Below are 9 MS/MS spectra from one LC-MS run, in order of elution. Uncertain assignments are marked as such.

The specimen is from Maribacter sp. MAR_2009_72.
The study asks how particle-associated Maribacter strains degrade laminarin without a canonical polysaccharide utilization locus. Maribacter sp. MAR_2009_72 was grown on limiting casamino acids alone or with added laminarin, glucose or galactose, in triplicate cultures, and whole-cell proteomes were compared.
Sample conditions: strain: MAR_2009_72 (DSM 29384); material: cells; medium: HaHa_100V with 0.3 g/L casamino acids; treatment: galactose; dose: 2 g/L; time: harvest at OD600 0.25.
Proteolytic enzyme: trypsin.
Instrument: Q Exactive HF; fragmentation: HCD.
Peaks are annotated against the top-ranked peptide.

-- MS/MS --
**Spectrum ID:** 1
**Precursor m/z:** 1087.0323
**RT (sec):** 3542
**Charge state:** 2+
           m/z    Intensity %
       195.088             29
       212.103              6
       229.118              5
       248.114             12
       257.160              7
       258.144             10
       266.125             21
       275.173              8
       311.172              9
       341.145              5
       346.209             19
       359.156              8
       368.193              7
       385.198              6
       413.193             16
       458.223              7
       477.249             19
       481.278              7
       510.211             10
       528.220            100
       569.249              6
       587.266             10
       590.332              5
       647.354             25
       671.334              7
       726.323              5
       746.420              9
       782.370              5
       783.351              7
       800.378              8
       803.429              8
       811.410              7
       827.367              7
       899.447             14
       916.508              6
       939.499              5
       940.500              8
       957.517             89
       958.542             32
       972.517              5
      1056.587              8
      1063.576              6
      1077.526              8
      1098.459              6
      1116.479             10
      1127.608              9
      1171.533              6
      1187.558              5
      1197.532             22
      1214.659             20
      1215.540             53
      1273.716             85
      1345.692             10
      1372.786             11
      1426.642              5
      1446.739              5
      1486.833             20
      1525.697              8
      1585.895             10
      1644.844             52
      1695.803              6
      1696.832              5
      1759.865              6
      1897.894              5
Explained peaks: b5 = 528.220 | y9 = 957.517 | b12 = 1215.540 | y16 = 1644.844 | b2 = 195.088 | y6 = 647.354 | b12-H2O = 1197.532 | b3 = 266.125 | y12 = 1214.659 | y3 = 346.209 | y4 = 477.249 | b4 = 413.193 | b3-H2O = 248.114 | b5-H2O = 510.211 | y13 = 1345.692 | y2-NH3 = 258.144 | b11 = 1116.479 | internal VPN = 311.172 | y7 = 746.420 | y9-NH3 = 940.500 | b15 = 1525.697 | precursor-H2O++ = 1077.526 | y10 = 1056.587 | y2 = 275.173 | internal PNVG = 368.193 | internal PNVGL = 481.278 | b16-NH3++ = 783.351 | b8 = 827.367 | y2-H2O = 257.160 | b11-H2O = 1098.459 | a4 = 385.198 | b17 = 1695.803 | y17 = 1759.865 | internal PN = 212.103 | a12 = 1187.558 | b7 = 726.323 | y14 = 1446.739 | b19 = 1897.894 | b14 = 1426.642 | y5 = 590.332
Assignment: HGAFDPTTMGTVPNVGLMAQK isolated at M+1 [very strong]
Calculated monoisotopic mass: 2171.0503 Da; Bond coverage: 15 of 20; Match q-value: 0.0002

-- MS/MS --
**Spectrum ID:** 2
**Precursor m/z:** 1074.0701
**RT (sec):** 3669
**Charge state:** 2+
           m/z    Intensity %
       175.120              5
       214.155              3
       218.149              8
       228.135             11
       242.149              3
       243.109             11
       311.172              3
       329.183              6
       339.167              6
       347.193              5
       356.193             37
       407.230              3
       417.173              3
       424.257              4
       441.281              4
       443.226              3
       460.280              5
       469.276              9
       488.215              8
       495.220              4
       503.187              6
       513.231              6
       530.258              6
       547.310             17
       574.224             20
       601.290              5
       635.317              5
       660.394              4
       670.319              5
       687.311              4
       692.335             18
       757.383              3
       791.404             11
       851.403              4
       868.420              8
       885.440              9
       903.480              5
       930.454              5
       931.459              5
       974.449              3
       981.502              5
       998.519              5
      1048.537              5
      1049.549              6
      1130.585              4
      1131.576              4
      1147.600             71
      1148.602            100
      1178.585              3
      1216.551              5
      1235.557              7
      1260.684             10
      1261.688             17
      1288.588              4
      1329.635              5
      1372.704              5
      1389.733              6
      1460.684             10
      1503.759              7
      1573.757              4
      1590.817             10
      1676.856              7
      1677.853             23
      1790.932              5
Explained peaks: y10 = 1148.602 | b3 = 356.193 | y15 = 1677.853 | y11 = 1261.688 | y5 = 547.310 | b2 = 228.135 | internal NQ = 243.109 | y14 = 1590.817 | b8 = 885.440 | b4 = 469.276 | y2 = 218.149 | b8-NH3 = 868.420 | y13 = 1503.759 | b3-NH3 = 339.167 | y12 = 1389.733 | y3-H2O = 329.183 | b9-NH3 = 981.502 | y16 = 1790.932 | y3 = 347.193 | y4 = 460.280 | y12-NH3 = 1372.704 | b9 = 998.519 | y10-NH3 = 1131.576 | y14-NH3 = 1573.757 | y10-H2O = 1130.585 | y6 = 660.394 | a4 = 441.281 | b7 = 757.383 | internal NQIS = 443.226 | internal SSNQ = 417.173 | internal QI-CO = 214.155 | internal QI = 242.149
Assignment: LNQISSNQIPFN[+0.9840]EISLEAK isolated at M+1 [strong]
Calculated monoisotopic mass: 2145.0954 Da; Bond coverage: 13 of 18; Protein match: Uncharacterized hydrophobic domain-containing protein (SAMN05192540_0441, A0A1H4JMV7)

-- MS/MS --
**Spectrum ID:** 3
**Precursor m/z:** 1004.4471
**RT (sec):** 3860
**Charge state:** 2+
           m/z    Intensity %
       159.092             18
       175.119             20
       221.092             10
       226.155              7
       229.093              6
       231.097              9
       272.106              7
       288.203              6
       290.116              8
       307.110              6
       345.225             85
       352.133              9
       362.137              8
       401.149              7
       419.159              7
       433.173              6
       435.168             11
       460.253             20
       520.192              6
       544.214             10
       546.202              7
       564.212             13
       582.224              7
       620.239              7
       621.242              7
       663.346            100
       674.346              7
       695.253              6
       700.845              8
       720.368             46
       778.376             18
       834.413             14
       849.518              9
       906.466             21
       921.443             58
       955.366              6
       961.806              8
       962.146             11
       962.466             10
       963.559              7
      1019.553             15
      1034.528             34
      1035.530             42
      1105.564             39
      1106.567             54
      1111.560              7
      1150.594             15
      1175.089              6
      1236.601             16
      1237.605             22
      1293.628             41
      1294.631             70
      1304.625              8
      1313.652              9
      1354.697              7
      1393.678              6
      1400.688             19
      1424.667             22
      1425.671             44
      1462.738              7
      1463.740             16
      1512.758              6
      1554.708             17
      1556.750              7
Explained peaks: y3 = 345.225 | y12 isotope = 1294.631 | y8 = 921.443 | y10 isotope = 1106.567 | y6 = 720.368 | y13 isotope = 1425.671 | y9 isotope = 1035.530 | y12 = 1293.628 | y10 = 1105.564 | y9 = 1034.528 | y13 = 1424.667 | y11 isotope = 1237.605 | y1 = 175.119 | y4 = 460.253 | y11 = 1236.601 | y7 = 834.413 | b5-H2O = 564.212 | b4-H2O = 435.168 | b2 = 221.092 | b3 = 352.133 | internal GMT = 290.116 | internal MTE = 362.137 | internal GMTE = 419.159 | b5 = 582.224 | internal GMT-H2O = 272.106 | y2 = 288.203 | internal PYN[+0.9840]G = 433.173 | b6-H2O = 695.253
Assignment: YGMTEMGMAISNPYN[+0.9840]GIR isolated at M+2 [weak]

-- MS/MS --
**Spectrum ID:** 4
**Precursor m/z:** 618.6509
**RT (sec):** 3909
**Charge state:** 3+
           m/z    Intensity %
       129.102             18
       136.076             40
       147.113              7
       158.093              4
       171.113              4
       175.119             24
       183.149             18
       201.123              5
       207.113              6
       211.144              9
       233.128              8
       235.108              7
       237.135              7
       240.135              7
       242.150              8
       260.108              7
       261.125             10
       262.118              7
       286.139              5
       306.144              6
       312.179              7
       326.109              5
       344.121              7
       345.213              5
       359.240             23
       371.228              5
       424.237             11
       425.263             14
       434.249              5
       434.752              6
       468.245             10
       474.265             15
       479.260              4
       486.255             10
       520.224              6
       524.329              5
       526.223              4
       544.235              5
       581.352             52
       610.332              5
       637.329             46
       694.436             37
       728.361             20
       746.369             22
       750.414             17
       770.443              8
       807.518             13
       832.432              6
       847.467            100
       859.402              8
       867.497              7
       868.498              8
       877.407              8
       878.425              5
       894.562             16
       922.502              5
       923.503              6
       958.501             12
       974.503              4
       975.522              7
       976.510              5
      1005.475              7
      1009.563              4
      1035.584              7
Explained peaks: y7 = 847.467 | y5 = 637.329 | imm(Y) = 136.076 | y1 = 175.119 | y3 = 359.240 | b6 = 746.369 | b6-H2O = 728.361 | internal PL-CO = 183.149 | y6 = 750.414 | y4 = 474.265 | y8-NH3 = 958.501 | y7++ = 424.237 | internal PY = 261.125 | b4 = 486.255 | b4-H2O = 468.245 | internal PL = 211.144 | b7-H2O = 859.402 | b7 = 877.407 | internal PY-CO = 233.128 | b8 = 1005.475 | y8 = 975.522 | b2-H2O = 240.135 | internal MQ = 260.108 | internal PYMQ = 520.224 | b3 = 371.228 | y8-H2O++ = 479.260 | y1-NH3 = 158.093
Assignment: EKLDPYMQPLYDALR isolated at M+2 [very strong]
Calculated monoisotopic mass: 1850.9237 Da; Bond coverage: 10 of 14; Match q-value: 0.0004

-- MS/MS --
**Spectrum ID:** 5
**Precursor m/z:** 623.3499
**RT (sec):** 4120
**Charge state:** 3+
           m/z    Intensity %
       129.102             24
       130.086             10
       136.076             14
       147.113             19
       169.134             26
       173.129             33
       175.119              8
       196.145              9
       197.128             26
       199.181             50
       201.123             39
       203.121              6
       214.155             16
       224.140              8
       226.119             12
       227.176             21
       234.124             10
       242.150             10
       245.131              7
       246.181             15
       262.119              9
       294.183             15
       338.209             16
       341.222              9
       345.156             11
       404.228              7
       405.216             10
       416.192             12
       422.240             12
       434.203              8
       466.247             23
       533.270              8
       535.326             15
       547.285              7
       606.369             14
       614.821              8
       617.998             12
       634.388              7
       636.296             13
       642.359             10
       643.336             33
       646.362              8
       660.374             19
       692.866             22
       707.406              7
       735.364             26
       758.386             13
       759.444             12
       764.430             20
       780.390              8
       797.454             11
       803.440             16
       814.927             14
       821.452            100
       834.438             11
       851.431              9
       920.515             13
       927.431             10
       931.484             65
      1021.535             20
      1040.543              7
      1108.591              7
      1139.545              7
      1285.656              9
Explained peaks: y8 = 821.452 | a2 = 199.181 | b6-NH3 = 643.336 | y1-H2O = 129.102 | b2 = 227.176 | y7 = 764.430 | y1 = 147.113 | b6 = 660.374 | y8-H2O = 803.440 | y4 = 535.326 | y2 = 294.183 | y5 = 606.369 | y9 = 920.515 | y3 = 422.240 | b7 = 759.444 | y1-NH3 = 130.086 | b6-H2O = 642.359 | y3-NH3 = 405.216 | b3 = 341.222 | internal NFTA = 434.203 | y3-H2O = 404.228 | y11 = 1108.591 | y6 = 707.406
Assignment: LINFTAVSTVGGTALQFK isolated at M+1 [very strong]
Calculated monoisotopic mass: 1866.0251 Da; Bond coverage: 13 of 17; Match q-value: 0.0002

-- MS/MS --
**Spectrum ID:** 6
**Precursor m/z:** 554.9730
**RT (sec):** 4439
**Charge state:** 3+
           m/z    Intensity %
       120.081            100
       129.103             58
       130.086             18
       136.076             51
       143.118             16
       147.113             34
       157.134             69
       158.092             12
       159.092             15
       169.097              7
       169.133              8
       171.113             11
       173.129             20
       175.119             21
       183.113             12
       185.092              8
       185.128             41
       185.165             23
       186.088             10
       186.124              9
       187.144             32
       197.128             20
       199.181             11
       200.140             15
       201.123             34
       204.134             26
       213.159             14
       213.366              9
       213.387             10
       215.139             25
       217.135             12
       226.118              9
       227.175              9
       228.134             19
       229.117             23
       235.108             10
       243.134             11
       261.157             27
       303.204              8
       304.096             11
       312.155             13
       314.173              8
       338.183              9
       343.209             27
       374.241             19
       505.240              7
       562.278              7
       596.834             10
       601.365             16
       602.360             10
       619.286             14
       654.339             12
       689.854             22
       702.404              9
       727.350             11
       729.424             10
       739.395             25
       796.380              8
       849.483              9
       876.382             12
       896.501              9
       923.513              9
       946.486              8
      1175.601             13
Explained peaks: imm(F) = 120.081 | a2 = 157.134 | y1-H2O = 129.103 | b2 = 185.128 | y1 = 147.113 | y2 = 204.134 | y13++ = 739.395 | y12++ = 689.854 | y1-NH3 = 130.086 | y10-NH3 = 1175.601 | y11++ = 654.339 | y10++ = 596.834 | y2-H2O = 186.124 | y3 = 303.204
Assignment: ALVADMLDRFNIVGK isolated at M+1 [very strong]
Calculated monoisotopic mass: 1660.8971 Da; Bond coverage: 7 of 14; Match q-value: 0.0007

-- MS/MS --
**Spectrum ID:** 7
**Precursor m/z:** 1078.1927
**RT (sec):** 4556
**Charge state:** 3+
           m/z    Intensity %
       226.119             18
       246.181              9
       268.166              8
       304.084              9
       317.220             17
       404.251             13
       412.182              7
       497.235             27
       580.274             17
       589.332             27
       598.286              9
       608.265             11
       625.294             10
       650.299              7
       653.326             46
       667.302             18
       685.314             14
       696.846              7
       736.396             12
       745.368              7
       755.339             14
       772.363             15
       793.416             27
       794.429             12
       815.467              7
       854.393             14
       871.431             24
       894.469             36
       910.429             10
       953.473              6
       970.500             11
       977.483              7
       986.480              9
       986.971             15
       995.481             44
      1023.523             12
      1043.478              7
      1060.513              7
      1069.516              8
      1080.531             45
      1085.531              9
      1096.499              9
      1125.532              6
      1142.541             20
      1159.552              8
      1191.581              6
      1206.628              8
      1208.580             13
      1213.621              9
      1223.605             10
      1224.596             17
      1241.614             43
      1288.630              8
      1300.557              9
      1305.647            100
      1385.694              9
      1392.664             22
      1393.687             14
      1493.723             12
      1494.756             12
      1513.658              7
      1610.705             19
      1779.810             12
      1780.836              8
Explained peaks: y13 = 1305.647 | y13++ = 653.326 | y11 = 1080.531 | y21++ = 995.481 | b12 = 1241.614 | y9 = 894.469 | internal PLGGGD = 497.235 | y8 = 793.416 | y6 = 589.332 | b8 = 871.431 | y14 = 1392.664 | b11 = 1142.541 | internal PQ = 226.119 | y3 = 317.220 | b12-NH3 = 1224.596 | b7 = 772.363 | y21-NH3++ = 986.971 | b8-NH3 = 854.393 | b7-NH3 = 755.339 | y12 = 1208.580 | y4 = 404.251 | y10 = 1023.523 | y7 = 736.396 | y19 = 1779.810 | y15 = 1493.723 | b6-NH3 = 608.265 | b9 = 970.500 | b12-H2O = 1223.605 | b6 = 625.294 | y2 = 246.181 | a12 = 1213.621 | y21-H2O++ = 986.480 | b10 = 1085.531 | internal PLG = 268.166 | y13-NH3 = 1288.630 | y14++ = 696.846 | internal PQGE = 412.182 | y12-NH3 = 1191.581 | b9-NH3 = 953.473 | b11-NH3 = 1125.532
Assignment: AN[+0.9840]NNPLFVVDGVPLGGGDTSPQGETGFGQSAVK isolated at M+2 [very weak] or ANN[+0.9840]NPLFVVDGVPLGGGDTSPQGETGFGQSAVK isolated at M+2 [very weak] or ANNN[+0.9840]PLFVVDGVPLGGGDTSPQGETGFGQSAVK isolated at M+2 [very weak]

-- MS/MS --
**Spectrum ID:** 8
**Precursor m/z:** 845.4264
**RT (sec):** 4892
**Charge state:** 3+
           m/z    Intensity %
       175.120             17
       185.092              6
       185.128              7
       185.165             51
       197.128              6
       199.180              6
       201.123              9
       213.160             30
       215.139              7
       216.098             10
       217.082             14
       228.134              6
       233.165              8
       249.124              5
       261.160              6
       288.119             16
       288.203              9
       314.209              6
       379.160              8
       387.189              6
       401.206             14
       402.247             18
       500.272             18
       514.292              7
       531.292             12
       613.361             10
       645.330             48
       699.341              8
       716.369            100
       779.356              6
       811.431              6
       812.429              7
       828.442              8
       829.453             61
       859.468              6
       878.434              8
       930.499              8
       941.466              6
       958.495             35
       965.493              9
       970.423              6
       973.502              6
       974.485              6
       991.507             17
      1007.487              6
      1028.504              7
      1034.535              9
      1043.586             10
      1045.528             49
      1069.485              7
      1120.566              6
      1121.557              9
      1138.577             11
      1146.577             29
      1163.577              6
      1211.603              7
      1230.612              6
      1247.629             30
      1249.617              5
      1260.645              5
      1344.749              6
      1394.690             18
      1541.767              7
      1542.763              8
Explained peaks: y6 = 716.369 | y7 = 829.453 | a2 = 185.165 | y9 = 1045.528 | y5 = 645.330 | y8 = 958.495 | y11 = 1247.629 | b2 = 213.160 | y10 = 1146.577 | y12 = 1394.690 | y3 = 402.247 | b5 = 500.272 | b9 = 991.507 | y1 = 175.120 | internal TDA = 288.119 | internal TDAI = 401.206 | internal TD = 217.082 | y4 = 531.292 | b10 = 1138.577 | b6 = 613.361 | internal TN = 216.098 | y2 = 288.203 | b10-NH3 = 1121.557 | internal VT = 201.123 | y6-NH3 = 699.341 | b8 = 828.442 | internal TNY = 379.160 | y13 isotope = 1542.763 | internal IT = 215.139 | y13 = 1541.767 | y9-NH3 = 1028.504 | y7-NH3 = 812.429 | internal AI = 185.128 | b10-H2O = 1120.566 | internal NL = 228.134 | b3 = 314.209 | internal VTDA = 387.189 | b9-NH3 = 974.485 | y8-NH3 = 941.466 | b9-H2O = 973.502 | internal IT-H2O = 197.128 | y11-NH3 = 1230.612 | internal FT = 249.124
Assignment: LVTDAITNYFFTTSEIANENLR isolated at M+2 [very strong]
Calculated monoisotopic mass: 2531.2544 Da; Bond coverage: 18 of 21; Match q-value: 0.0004

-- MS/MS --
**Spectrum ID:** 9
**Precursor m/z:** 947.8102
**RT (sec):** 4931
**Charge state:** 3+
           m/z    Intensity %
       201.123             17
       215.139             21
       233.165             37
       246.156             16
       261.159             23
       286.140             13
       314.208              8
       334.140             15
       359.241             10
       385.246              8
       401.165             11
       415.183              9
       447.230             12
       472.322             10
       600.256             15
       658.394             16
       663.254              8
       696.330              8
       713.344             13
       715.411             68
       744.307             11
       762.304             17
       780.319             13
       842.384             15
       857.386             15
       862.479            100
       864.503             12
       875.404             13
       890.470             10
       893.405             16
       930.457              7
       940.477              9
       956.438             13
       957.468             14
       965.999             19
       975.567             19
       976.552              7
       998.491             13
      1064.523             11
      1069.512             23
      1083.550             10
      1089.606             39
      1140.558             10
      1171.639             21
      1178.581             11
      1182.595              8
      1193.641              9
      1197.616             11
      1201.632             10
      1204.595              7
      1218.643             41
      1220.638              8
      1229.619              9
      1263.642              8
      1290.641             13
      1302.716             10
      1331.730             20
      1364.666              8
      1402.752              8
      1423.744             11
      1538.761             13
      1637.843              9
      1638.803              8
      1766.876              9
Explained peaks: a2 = 233.165 | b2 = 261.159 | y13 = 1538.761 | y7 = 864.503 | b4 = 447.230 | y12 = 1423.744 | y20++ = 1140.558 | y15 = 1766.876 | y16++ = 940.477 | y14 = 1637.843 | y10 = 1193.641 | b21++ = 1182.595
Assignment: IFADIDGIDIEVDTEDVDKFIETVK isolated at M+2 [strong]
Calculated monoisotopic mass: 2838.4063 Da; Bond coverage: 11 of 24; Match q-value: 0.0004